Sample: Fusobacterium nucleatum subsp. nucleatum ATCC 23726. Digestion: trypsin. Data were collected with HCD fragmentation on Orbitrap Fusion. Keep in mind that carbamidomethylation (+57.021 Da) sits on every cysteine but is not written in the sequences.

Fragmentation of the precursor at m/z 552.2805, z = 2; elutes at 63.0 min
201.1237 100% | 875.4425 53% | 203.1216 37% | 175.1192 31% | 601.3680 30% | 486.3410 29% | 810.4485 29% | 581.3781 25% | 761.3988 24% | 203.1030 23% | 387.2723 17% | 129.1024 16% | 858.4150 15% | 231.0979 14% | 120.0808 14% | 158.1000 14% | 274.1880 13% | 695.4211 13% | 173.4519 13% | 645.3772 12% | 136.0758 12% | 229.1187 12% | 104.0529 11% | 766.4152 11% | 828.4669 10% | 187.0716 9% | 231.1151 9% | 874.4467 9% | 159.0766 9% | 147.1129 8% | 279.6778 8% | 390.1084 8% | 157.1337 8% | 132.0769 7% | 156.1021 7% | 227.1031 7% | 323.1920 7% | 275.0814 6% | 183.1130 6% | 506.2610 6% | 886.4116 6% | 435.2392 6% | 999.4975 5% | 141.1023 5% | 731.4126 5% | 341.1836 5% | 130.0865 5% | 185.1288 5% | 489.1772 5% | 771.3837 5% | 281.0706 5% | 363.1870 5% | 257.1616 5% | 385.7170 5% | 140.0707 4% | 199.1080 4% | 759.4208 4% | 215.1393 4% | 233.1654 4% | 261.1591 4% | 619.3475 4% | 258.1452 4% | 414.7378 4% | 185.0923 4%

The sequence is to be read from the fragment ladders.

Precursor record: m/z 552.2805 | charge 2+ | neutral mass 1102.546 Da.

y series, read from the C-terminus, starting from water plus a proton (19.018):
y1 175.1192: +156.1014 = R
y2 274.1880: +99.0688 = V
y3 387.2723: +113.0843 = L/I
y4 486.3410: +99.0687 = V
y5 601.3680: +115.0270 = D
y6 761.3988: +160.0308 = C(+57.02)
y7 875.4425: +114.0437 = N
MH+ exceeds the last y ion by 228.11, corresponding to a gap (could be D + L/I, or E + V, or M + P, in either order)

From these steps alone: <228.11>NCDVLVR. Mass does not tell L from I, so L stands for either.

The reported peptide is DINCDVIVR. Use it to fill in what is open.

DI weighs 228.111, for the gap of 228.11.
Its calculated mass is 1102.544 Da, and the precursor gives 1102.546.

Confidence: 0.99
Peaks accounted for: 175.1192: y1; 274.1880: y2; 387.2723: y3; 486.3410: y4; 601.3680: y5; 761.3988: y6; 875.4425: y7; 229.1187: b2; 257.1616: y2-NH3; 858.4150: y7-NH3; 201.1237: a2; 275.0814: internal NC; 390.1084: internal NCD; 489.1772: internal NCDV